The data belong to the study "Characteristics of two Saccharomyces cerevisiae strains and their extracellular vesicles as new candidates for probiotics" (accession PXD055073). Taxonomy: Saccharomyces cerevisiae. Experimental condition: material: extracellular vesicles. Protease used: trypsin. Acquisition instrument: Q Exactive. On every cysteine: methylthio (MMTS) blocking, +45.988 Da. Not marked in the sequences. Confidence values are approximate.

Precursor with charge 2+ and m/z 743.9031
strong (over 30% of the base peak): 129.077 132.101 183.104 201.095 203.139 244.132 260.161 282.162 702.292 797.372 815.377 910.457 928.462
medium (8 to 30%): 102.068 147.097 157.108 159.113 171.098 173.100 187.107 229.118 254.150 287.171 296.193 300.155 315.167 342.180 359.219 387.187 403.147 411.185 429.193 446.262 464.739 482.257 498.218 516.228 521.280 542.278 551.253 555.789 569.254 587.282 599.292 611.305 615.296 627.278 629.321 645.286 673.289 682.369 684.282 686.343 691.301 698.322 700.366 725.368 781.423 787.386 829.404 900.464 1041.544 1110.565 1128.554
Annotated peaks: y1 (132.10), y2 (203.14), y3 (260.16), y5 (446.26), b3 (300.16), b4 (429.19), b5 (516.23), b7 (702.29), b8 (815.38), b9 (928.46), b10 (1041.54), b4-H2O (411.19), b5-H2O (498.22), b6-H2O (569.25), b7-H2O (684.28), b8-H2O (797.37), b9-H2O (910.46), b11-H2O (1110.57), a8 (787.39), a9 (900.46), internal-SV-CO (159.11), internal-SV (187.11), internal-VE (229.12), internal-SVGA (315.17), internal-AVES (387.19), internal-ESAD (403.15)
Candidate peptides:
1. EAVESADLILSVGAL [confident, 99%]
Mods: none; Molecular formula: C65H111N15O24; Theoretical neutral mass: 1485.7926 Da; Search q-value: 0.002; Protein: Pyruvate decarboxylase isozyme 1 (PDC1, P06169); Species: Saccharomyces cerevisiae; Observed mass: 1485.792 Da; Residues whose order the peaks leave open: E1-V3, A6-D7, S11-V12